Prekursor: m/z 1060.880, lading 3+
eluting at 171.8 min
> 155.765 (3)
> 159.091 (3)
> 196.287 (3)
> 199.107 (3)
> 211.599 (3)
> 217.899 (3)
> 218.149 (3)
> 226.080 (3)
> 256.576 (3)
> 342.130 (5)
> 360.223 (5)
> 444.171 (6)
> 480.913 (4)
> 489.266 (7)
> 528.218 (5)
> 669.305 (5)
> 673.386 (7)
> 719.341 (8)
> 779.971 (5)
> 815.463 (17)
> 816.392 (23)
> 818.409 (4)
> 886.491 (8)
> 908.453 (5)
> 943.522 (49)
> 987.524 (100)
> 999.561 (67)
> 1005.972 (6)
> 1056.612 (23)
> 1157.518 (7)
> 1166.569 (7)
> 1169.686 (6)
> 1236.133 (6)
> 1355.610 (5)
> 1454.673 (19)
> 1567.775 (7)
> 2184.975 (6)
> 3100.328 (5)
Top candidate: KGTEWVDPEDPTVIAENELLGAAAAIEAAAK isolated at M+1
Assignment confidence: 90%
Organism: Homo sapiens
Residues whose order the peaks leave open: K1-D7, P8-D10, P11-T12, A15-E18, A25-I26, A30-K31
Labelled peaks:
159.091,W immonium
199.107,int PT
218.149,y(2)
342.130,int DPE
360.223,y(4)
444.171,int AENE
489.266,y(5)
669.305,b(12)-H2O++
673.386,y(7)
719.341,b(13)-NH3++
815.463,y(9)
816.392,b(7)
886.491,y(10)
943.522,y(11)
1005.972,b(18)++
1056.612,y(12)
1157.518,b(10)
1169.686,y(13)
1355.610,b(12)
1454.673,b(13)
1567.775,b(14)

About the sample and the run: Organism of origin: Homo sapiens. Experimental condition: material: monocyte culture supernatant (secretome); method: SDS-PAGE in-gel digest, nanoLC-MS/MS Q Exactive HCD, label-free. Fragmented using HCD.